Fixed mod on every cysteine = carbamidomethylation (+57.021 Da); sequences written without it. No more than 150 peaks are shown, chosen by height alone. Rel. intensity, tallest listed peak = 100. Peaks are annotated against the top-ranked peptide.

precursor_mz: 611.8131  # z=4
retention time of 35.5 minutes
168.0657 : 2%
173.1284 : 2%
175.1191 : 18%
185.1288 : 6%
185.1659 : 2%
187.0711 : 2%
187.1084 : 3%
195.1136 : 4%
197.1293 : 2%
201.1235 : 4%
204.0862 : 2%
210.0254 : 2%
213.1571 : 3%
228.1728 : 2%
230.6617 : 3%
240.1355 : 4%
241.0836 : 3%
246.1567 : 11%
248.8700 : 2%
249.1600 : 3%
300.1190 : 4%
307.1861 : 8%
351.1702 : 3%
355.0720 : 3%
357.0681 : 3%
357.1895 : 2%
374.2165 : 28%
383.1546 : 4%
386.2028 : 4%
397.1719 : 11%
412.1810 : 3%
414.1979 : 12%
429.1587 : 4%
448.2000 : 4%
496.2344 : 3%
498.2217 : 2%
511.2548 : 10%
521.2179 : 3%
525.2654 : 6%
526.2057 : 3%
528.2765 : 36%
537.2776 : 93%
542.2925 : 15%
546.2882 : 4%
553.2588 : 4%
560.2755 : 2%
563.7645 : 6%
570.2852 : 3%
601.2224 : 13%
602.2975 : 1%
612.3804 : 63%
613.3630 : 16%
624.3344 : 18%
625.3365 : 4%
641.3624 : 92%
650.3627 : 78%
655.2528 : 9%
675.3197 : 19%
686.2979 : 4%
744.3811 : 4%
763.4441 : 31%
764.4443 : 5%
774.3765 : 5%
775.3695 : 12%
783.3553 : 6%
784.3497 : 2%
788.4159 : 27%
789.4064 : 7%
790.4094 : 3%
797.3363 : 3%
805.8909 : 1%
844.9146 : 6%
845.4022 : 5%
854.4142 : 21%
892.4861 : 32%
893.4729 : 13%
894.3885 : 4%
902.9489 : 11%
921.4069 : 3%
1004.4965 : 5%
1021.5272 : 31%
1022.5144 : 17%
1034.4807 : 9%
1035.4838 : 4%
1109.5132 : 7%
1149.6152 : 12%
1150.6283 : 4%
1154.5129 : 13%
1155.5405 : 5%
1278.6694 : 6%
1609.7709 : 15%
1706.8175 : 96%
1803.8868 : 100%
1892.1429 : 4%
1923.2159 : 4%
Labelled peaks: 175.1191 y1+, 246.1567 y2+, 374.2165 y3+, 537.2776 y4+, 650.3627 y5+, 763.4441 y6+, 892.4861 y7+, 1021.5272 y8+, 1149.6152 y9+, 1278.6694 y10+, 1609.7709 y13+, 1706.8175 y14+, 1803.8868 y15+, 228.1728 b2+, 528.2765 b5+, 641.3624 b6+, 357.1895 y3-NH3+, 1004.4965 y8-NH3+, 844.9146 y14-H2O++, 845.4022 y14-NH3++, 511.2548 b5-NH3+, 624.3344 b6-NH3+, 613.3630 a6+, 187.0711 internal-GE, 195.1136 internal-PP, 300.1190 internal-PSD, 397.1719 internal-PPSD, 414.1979 internal-GENI, 429.1587 internal-PSDE, 655.2528 internal-PPSDEE, 686.2979 internal-PSDEEK, 625.3365 b6-NH3+ M+1, 764.4443 y6+ M+1, 1150.6283 y9+ M+1
Interpretation: VKGENIPPSDEEKEEILYQAR
Confidence in the match: near certain
Mods: none
Precursor mass error: +0.1 ppm
Bond coverage: 15 of 20
Source protein: SKT5 protein (SMACR_03533, A0A8S9A2K7)
Residues: 100-120
Species: Sordaria macrospora
Stretches of unproven order: V1-K2, G3-N5, S9-E11

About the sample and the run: Sample: Sordaria macrospora. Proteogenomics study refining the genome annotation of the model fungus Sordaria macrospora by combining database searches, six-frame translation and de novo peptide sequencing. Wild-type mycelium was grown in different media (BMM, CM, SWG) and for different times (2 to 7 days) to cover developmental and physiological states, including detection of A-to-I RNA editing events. Conditions of this sample: strain: R19027 (wild type); genotype: wild type; genome: PRJNA391581; material: mycelium; time: 7 days; medium: BMM liquid medium; method: trypsin digestion, pH 8. Digestion protease: trypsin.